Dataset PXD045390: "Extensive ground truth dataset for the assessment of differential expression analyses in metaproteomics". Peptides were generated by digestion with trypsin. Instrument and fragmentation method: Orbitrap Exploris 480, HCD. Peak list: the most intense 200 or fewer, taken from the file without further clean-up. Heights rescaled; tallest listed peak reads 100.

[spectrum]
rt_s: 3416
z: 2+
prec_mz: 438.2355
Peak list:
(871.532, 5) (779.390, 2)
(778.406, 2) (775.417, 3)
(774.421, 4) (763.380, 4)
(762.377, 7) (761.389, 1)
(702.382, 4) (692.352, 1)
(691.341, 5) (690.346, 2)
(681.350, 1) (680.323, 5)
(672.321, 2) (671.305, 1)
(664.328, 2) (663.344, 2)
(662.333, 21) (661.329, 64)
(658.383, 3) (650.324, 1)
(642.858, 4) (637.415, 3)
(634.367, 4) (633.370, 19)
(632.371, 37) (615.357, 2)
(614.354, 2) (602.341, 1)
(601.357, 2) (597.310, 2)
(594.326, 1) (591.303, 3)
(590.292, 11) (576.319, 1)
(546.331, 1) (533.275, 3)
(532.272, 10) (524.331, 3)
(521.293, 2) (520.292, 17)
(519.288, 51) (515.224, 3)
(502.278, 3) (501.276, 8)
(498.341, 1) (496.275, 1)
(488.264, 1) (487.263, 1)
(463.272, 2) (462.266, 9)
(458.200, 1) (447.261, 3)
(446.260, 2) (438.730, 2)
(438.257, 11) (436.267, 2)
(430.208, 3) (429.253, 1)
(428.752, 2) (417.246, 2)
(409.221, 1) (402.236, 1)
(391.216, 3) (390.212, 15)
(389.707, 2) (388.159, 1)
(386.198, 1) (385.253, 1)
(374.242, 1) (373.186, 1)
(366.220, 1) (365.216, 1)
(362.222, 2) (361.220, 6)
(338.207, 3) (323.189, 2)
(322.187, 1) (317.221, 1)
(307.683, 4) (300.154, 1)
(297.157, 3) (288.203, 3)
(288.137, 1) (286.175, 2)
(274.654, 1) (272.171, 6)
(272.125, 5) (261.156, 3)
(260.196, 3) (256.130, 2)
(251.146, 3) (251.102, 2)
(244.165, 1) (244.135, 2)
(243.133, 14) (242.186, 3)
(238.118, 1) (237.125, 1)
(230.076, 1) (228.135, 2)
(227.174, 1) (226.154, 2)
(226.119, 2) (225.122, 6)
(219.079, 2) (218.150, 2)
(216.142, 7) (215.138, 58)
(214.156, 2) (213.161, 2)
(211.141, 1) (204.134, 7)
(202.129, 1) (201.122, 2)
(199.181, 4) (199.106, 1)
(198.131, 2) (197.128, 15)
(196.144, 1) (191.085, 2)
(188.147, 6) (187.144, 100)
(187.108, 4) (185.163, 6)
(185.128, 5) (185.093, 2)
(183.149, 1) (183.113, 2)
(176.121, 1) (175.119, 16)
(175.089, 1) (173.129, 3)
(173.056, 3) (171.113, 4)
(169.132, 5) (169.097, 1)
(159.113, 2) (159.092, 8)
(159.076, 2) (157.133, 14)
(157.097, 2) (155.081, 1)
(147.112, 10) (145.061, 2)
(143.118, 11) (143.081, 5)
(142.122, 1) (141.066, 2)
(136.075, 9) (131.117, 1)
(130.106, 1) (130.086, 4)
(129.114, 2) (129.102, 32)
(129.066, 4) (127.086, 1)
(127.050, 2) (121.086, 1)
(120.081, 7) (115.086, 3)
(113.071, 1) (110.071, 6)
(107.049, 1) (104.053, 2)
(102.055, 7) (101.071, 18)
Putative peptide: TLAAEWGK
Assignment confidence: 99%
PTMs: none
Monoisotopic mass: 874.4549 Da
Mass error: +1.8 ppm
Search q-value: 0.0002
Neutral mass: 874.456 Da
Order not fixed by the main ion series: T1-L2, A4-E5
Fragment ions:
  102.055 immonium E
  129.102 y1-H2O
  130.086 y1-NH3
  130.106 y1-H2O M+1
  147.112 y1
  159.092 immonium W
  187.108 y2-NH3
  187.144 a2
  188.147 a2 M+1
  197.128 b2-H2O
  198.131 b2-H2O M+1
  204.134 y2
  215.138 b2
  216.142 b2 M+1
  272.125 internal AAE
  286.175 b3
  373.186 y3-NH3
  390.212 y3
  391.216 y3 M+1
  458.200 internal AAEW
  590.292 y5
  661.329 y6
  662.333 y6 M+1